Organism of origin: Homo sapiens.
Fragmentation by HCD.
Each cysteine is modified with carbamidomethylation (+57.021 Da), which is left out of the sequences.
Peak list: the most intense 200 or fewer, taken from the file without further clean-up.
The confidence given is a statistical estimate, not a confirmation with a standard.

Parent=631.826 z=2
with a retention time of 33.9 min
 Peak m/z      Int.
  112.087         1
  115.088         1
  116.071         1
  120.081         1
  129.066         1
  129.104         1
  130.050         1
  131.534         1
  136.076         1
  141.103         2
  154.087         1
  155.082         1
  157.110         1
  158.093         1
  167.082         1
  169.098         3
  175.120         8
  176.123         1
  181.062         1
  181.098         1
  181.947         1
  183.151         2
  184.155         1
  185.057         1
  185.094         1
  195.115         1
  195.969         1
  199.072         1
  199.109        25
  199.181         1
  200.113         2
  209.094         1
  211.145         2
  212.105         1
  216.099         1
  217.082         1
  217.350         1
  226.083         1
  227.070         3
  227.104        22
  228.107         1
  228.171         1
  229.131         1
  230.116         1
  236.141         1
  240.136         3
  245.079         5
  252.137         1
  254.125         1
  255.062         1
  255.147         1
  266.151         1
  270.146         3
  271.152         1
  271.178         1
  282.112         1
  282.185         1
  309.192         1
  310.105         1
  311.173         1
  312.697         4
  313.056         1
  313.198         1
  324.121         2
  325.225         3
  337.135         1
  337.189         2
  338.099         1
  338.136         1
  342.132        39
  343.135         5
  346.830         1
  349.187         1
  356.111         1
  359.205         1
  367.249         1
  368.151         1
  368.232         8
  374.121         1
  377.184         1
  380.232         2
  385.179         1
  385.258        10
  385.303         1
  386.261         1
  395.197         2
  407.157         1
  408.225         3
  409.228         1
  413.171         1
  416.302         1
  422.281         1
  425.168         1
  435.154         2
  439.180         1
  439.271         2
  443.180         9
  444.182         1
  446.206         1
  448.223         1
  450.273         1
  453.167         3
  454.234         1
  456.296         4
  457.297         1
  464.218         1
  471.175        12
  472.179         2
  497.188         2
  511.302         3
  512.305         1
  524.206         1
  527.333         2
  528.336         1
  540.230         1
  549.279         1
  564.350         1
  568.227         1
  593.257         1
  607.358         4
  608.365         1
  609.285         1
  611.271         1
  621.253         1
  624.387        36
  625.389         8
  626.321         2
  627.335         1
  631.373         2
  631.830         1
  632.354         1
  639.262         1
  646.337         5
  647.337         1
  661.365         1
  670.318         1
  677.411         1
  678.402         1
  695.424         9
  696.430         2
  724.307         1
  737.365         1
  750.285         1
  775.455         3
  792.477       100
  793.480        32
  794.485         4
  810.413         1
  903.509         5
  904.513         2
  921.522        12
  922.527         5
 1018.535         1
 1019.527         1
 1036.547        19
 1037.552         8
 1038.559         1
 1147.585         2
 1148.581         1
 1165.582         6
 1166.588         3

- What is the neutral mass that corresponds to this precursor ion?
  Multiplying (m/z − 1.00728) by 2 gives a neutral mass of 1261.637 Da.

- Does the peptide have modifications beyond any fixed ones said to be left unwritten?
  No modification to report.

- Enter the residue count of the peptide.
  A total of 12 residues.

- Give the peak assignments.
  175.12 -> y1; 385.26 -> y3; 456.30 -> y4; 527.33 -> y5; 624.39 -> y6; 312.70 -> y6++; 695.42 -> y7; 792.48 -> y8; 921.52 -> y9; 1036.55 -> y10; 1165.58 -> y11; 227.10 -> b2; 342.13 -> b3; 471.18 -> b4; 568.23 -> b5; 639.26 -> b6; 157.11 -> y1-H2O; 158.09 -> y1-NH3; 271.18 -> y2-NH3; 367.25 -> y3-H2O; 368.23 -> y3-NH3; 439.27 -> y4-NH3; 607.36 -> y6-NH3; 678.40 -> y7-NH3; 775.46 -> y8-NH3; 903.51 -> y9-H2O; 1018.54 -> y10-H2O; 1147.59 -> y11-H2O; 209.09 -> b2-H2O; 324.12 -> b3-H2O; 453.17 -> b4-H2O; 621.25 -> b6-H2O; 199.11 -> a2; 443.18 -> a4; 540.23 -> a5; 611.27 -> a6; 631.83 -> prec++; 141.10 -> PA-CO internal; 169.10 -> PA internal; 183.15 -> PL-CO internal; 211.15 -> PL internal; 217.08 -> ED-CO internal; 227.07 -> ED-H2O internal; 240.14 -> APA internal; 245.08 -> ED internal; 266.15 -> PAP internal; 282.19 -> APL internal; 311.17 -> APAA internal; 337.19 -> PAPA internal; 356.11 -> EDE-H2O internal; 374.12 -> EDE internal; 395.20 -> EPAP internal; 408.23 -> PAPAA internal; 413.17 -> DEPA internal; 450.27 -> PAAPL internal; 112.09 -> immonium R-NH3; 176.12 -> y1 isotope; 184.16 -> PL-CO internal isotope; 200.11 -> a2 isotope; 228.11 -> b2 isotope; 313.20 -> y6++ isotope; 343.14 -> b3 isotope; 386.26 -> y3 isotope; 409.23 -> PAPAA internal isotope; 444.18 -> a4 isotope; 457.30 -> y4 isotope; 472.18 -> b4 isotope; 528.34 -> y5 isotope; 608.37 -> y6-NH3 isotope; 625.39 -> y6 isotope; 696.43 -> y7 isotope; 793.48 -> y8 isotope; 794.49 -> y8 2nd isotope; 904.51 -> y9-H2O isotope; 922.53 -> y9 isotope; 1037.55 -> y10 isotope; 1038.56 -> y10 2nd isotope; 1148.58 -> y11-H2O isotope; 1166.59 -> y11 isotope

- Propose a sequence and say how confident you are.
  PEDEPAPAAPLR
Certainty: 0.99
Could also be: n/a

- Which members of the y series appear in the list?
  y1, y3, y4, y5, y6, y7, y8, y9, y10 and y11.

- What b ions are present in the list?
  b2, b3, b4, b5 and b6.